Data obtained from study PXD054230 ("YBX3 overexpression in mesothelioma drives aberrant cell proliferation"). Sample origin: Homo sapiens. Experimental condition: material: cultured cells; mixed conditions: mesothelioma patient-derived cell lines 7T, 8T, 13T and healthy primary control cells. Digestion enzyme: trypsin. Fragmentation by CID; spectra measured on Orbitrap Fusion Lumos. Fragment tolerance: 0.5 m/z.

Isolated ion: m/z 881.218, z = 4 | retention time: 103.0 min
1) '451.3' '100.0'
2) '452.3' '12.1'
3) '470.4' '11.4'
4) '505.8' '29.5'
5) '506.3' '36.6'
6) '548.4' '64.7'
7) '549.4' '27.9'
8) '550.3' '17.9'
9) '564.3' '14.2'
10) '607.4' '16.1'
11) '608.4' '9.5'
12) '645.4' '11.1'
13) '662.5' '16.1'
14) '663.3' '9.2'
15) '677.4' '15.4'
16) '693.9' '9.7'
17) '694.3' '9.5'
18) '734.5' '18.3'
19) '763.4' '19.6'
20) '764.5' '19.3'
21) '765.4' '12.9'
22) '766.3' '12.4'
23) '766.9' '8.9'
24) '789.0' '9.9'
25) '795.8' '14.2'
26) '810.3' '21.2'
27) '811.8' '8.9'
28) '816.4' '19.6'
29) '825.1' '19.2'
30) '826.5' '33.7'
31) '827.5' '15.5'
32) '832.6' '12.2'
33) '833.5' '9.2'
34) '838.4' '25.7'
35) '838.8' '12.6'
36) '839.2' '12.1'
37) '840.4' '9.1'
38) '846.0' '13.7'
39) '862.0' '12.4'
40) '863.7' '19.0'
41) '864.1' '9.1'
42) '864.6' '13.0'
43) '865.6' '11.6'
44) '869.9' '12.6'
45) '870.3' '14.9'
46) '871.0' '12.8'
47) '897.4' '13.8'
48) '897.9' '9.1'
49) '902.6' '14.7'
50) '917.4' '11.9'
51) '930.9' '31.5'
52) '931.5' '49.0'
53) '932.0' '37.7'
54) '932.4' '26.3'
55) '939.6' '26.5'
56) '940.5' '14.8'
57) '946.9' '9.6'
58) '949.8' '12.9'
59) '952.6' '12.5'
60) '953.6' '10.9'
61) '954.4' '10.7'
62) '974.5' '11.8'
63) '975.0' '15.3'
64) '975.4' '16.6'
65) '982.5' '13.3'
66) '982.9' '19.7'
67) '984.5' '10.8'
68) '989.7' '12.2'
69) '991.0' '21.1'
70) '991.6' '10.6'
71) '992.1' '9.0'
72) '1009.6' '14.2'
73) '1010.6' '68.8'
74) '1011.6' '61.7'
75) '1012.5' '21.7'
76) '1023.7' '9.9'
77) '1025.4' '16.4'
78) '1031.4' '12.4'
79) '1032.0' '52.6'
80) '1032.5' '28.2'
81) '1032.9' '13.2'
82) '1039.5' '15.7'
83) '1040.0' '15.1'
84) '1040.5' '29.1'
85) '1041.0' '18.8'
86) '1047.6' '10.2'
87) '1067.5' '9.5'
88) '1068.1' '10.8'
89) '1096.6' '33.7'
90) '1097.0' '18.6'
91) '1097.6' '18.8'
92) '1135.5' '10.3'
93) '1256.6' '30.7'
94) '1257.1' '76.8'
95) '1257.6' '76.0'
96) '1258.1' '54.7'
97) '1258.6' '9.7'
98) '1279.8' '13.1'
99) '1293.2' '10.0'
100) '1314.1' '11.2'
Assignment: [+304.2071]-GTVTYIAPPGNYDTSDVVLELEFEGVK[+304.2071], probability 0.90
Formula: C148[13C]14H251N31[15N]4O51 | Calculated mass: 3520.8474 Da | Share of listed intensity explained: 18% | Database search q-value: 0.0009 | From protein: V-type proton ATPase catalytic subunit A (ATP6V1A, P38606) | Organism: Homo sapiens
Fragment matches: {"451.3": "y1+", "452.3": "y1+ 13C", "607.4": "y3+", "645.4": "b4-H2O+", "826.5": "b5+", "939.6": "b6+", "940.5": "b6+ 13C", "1010.6": "b7+", "1257.1": "y20++"}